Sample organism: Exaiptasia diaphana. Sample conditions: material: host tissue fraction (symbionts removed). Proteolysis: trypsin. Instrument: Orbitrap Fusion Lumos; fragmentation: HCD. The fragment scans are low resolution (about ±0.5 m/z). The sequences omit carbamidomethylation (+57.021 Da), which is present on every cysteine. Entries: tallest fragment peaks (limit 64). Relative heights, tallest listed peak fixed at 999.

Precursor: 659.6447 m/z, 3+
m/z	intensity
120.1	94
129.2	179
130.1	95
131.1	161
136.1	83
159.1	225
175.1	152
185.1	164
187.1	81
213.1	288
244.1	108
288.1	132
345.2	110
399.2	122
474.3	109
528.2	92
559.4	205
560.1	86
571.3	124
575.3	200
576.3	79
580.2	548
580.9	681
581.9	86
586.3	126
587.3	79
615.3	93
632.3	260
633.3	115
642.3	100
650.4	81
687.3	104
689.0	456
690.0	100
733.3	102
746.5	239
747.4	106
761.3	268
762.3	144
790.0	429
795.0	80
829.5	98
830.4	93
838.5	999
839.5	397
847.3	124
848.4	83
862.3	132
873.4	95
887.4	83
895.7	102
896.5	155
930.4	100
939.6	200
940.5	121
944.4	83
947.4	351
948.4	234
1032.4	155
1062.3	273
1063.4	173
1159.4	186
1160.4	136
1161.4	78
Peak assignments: none
Proposed peptide: none found
Neutral mass: 1975.912 Da